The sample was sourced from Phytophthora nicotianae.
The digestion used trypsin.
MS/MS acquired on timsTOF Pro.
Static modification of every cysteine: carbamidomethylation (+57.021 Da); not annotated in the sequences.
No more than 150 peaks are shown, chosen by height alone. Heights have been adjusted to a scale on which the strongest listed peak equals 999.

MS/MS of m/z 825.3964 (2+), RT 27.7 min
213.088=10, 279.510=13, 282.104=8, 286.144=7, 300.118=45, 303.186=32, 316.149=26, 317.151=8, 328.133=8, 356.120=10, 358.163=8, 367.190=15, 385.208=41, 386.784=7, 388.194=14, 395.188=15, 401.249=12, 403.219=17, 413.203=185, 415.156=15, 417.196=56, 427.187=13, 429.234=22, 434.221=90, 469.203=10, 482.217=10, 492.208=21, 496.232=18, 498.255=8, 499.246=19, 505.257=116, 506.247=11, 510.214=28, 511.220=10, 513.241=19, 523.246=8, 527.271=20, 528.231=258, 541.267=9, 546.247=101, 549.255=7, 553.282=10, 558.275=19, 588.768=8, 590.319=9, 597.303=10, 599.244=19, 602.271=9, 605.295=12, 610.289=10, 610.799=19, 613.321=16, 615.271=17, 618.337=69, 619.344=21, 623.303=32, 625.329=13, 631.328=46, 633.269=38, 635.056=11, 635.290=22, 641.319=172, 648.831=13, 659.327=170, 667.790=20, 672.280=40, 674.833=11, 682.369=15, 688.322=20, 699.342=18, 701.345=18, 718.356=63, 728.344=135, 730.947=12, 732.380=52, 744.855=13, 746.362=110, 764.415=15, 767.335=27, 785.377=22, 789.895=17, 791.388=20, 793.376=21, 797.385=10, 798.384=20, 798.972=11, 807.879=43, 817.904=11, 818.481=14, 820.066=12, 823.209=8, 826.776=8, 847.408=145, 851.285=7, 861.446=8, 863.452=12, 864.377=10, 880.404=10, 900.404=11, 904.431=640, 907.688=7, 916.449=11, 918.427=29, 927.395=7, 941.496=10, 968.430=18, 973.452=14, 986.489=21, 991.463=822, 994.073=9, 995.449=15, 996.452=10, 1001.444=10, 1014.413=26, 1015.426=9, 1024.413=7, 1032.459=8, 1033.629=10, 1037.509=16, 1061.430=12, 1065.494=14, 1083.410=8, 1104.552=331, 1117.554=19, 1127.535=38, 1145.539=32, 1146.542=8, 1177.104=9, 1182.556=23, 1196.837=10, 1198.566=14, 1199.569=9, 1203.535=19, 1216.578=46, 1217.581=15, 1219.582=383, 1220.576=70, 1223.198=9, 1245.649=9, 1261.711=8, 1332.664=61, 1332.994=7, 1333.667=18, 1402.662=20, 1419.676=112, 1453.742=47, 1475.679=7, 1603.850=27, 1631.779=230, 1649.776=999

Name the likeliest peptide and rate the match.
1. ETSIDLSGDNLAMQR (prob. 99%)

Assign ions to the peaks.
213.088 b2-H2O; 300.118 b3-H2O; 316.149 internal SID; 317.151 internal SID iso1; 413.203 b4-H2O; 417.196 y3-NH3; 429.234 internal SIDL; 434.221 y3; 496.232 y9^2; 505.257 y4; 528.231 b5-H2O; 546.247 b5; 610.289 y11^2; 618.337 y5; 619.344 y5 iso1; 631.328 a6; 641.319 b6-H2O; 659.327 b6; 701.345 y13-H2O^2; 728.344 b7-H2O; 732.380 y6; 746.362 b7; 785.377 b8-H2O; 847.408 y7; 900.404 b9-H2O; 904.431 y8; 973.452 y9-H2O; 991.463 y9; 1032.459 b10; 1104.552 y10; 1127.535 b11-H2O; 1145.539 b11; 1146.542 b11 iso1; 1198.566 b12-H2O; 1199.569 b12-H2O iso1; 1216.578 b12; 1217.581 b12 iso1; 1219.582 y11; 1220.576 y11 iso1; 1332.664 y12; 1333.667 y12 iso1; 1402.662 y13-NH3; 1419.676 y13; 1475.679 b14; 1649.776 precursor